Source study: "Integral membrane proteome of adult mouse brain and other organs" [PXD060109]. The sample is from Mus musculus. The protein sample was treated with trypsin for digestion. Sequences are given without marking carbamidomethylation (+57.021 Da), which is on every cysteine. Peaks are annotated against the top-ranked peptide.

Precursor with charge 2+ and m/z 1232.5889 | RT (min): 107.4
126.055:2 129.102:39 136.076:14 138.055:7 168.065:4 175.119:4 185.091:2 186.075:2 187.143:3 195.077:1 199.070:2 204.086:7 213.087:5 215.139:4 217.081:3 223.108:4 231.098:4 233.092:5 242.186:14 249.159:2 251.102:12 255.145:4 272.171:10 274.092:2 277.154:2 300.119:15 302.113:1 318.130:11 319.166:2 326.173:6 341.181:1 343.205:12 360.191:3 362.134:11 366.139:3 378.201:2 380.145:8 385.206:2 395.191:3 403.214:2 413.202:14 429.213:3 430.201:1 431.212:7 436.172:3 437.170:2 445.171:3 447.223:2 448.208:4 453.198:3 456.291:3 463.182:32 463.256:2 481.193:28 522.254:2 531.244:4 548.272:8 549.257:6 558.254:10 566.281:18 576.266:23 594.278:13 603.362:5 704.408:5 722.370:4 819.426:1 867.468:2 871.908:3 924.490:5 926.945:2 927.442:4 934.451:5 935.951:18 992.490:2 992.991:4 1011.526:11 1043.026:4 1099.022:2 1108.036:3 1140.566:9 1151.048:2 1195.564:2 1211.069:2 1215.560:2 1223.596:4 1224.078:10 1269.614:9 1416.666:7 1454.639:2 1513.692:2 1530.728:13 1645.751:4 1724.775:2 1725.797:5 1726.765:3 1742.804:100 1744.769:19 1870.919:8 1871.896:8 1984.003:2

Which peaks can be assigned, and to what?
[(136.076, "imm Y"), (175.119, "y1"), (185.091, "internal PD-CO"), (187.143, "internal TL-CO"), (199.070, "internal SE-H2O"), (213.087, "internal PD"), (215.139, "internal TL"), (217.081, "internal SE"), (223.108, "a2"), (231.098, "internal ET"), (233.092, "b2-H2O"), (242.186, "internal LK"), (251.102, "b2"), (255.145, "y2-NH3"), (272.171, "y2"), (300.119, "internal SET-H2O"), (318.130, "internal SET"), (341.181, "internal KPD"), (343.205, "y3"), (362.134, "b3-H2O"), (380.145, "b3"), (431.212, "internal SETL"), (437.170, "internal ESGY"), (453.198, "a4"), (456.291, "y4"), (463.182, "b4-H2O"), (481.193, "b4"), (566.281, "a5"), (576.266, "b5-H2O"), (594.278, "b5"), (603.362, "y5"), (704.408, "y6"), (722.370, "b6"), (819.426, "b7"), (867.468, "y7"), (871.908, "y15²⁺"), (924.490, "y8"), (926.945, "y16-H2O²⁺"), (927.442, "y16-NH3²⁺"), (934.451, "b8"), (935.951, "y16²⁺"), (992.490, "y17²⁺"), (992.991, "y17²⁺ isotope"), (1011.526, "y9"), (1043.026, "y18²⁺"), (1099.022, "y19-NH3²⁺"), (1140.566, "y10"), (1151.048, "y20²⁺"), (1195.564, "b10"), (1223.596, "p-H2O²⁺"), (1224.078, "p-NH3²⁺"), (1269.614, "y11"), (1416.666, "y12"), (1513.692, "y13-NH3"), (1530.728, "y13"), (1645.751, "y14"), (1724.775, "y15-H2O"), (1725.797, "y15-NH3"), (1742.804, "y15"), (1870.919, "y16"), (1984.003, "y17")]

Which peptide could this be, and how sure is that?
YSETLKPDNFEESGYTFIAPR
Probability correct: 0.99
Other candidates: nothing close

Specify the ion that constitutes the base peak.
Ion y15 is the peak at m/z 1742.804: the last 15 residues (PDNFEESGYTFIAPR), charge 1+.

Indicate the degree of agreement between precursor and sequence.
Since the calculated m/z is 1232.5870, the error works out to +1.6 ppm.

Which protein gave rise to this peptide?
Voltage-dependent calcium channel subunit alpha-2/delta-1 (Cacna2d1, O08532), residues 644 to 664.

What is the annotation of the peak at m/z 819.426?
That's b7 at m/z 819.426, in other words the first 7 residues (YSETLKP), charge 1+.